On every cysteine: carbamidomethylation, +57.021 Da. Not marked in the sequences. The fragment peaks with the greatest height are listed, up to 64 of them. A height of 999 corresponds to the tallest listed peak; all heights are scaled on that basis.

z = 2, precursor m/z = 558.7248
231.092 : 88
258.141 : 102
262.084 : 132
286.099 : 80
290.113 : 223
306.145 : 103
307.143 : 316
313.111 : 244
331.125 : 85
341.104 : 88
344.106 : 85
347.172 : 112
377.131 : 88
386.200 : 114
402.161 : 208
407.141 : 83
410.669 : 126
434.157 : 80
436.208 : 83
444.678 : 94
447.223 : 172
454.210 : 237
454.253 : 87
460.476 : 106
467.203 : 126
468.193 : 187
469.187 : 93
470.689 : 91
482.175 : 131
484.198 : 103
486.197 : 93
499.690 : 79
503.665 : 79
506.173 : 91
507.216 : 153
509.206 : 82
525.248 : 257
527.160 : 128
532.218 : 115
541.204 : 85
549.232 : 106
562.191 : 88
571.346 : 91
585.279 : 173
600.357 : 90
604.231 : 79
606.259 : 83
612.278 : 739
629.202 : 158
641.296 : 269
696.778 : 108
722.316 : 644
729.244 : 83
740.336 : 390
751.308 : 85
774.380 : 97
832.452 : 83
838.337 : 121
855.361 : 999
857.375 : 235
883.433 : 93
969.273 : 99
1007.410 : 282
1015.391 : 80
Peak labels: 307.143 y2, 454.210 y3, 525.248 y4, 612.278 y5, 740.336 y6, 855.361 y7, 1015.391 y8, 262.084 b2, 290.113 y2-NH3, 838.337 y7-NH3, 499.690 y8-NH3^2+, 306.145 int SAF, 313.111 int DQS-H2O, 331.125 int DQS, 402.161 int DQSA
Putative peptide: TCDQSAFCK
Estimated confidence: very strong
Modified residues: only the fixed ones
Formula: C44H69N13O17S2
Calculated monoisotopic mass: 1115.4376 Da
Precursor mass error: -2.3 ppm
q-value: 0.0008
Precursor neutral mass: 1115.435 Da
Residues the ladder does not order: C8-K9

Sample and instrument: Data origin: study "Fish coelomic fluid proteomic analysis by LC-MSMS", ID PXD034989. The proteins had been digested by trypsin. Instrument used: timsTOF Pro.